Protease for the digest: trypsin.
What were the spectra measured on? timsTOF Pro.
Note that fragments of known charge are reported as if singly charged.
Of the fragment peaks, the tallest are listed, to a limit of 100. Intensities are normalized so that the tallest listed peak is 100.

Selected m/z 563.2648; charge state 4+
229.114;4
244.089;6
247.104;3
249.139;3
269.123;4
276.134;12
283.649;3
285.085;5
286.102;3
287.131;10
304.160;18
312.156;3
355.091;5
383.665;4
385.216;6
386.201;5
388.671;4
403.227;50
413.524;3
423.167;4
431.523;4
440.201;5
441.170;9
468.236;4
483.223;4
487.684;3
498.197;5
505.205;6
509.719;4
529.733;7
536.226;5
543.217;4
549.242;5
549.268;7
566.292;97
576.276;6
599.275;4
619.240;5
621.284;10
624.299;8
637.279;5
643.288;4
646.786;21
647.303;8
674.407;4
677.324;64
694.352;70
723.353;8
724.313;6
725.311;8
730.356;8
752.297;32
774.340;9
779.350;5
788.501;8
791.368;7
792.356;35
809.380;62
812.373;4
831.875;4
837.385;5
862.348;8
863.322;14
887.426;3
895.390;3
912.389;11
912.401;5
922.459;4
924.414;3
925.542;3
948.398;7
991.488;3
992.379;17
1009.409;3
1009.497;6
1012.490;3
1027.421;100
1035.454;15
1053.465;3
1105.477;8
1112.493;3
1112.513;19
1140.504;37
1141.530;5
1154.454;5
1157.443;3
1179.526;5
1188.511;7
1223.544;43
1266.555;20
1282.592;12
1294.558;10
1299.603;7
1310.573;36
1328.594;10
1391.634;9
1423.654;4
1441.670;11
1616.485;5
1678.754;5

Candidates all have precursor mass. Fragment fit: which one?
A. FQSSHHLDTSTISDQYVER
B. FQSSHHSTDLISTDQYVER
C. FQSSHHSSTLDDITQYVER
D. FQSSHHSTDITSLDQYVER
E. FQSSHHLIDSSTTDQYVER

Result: D, FQSSHHSTDITSLDQYVER. b and y ions that find a matching peak: 15 for A, 13 for B, 9 for C, 17 for D and 11 for E.

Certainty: 99%
Fragment matches:
1027.42  b9
566.29  y4
694.35  y5
677.32  y5-NH3
809.38  y6
403.23  y3
1223.54  b11-H2O
1140.50  b10
1310.57  b12-H2O
792.36  y6-NH3
1112.51  a10
304.16  y2
276.13  b2
1441.67  b13
1328.59  b12
621.28  b11 2+
287.13  y2-NH3
441.17  internal HSTD
549.27  y4-NH3
791.37  y6-H2O
385.22  y3-H2O
505.21  b9-H2O 2+
724.31  b6
1009.50  y8
386.20  y3-NH3
912.40  b8
1423.65  b13-H2O
922.46  y7
991.49  y8-H2O
924.41  b16 2+
283.65  y4 2+
1009.41  b9-H2O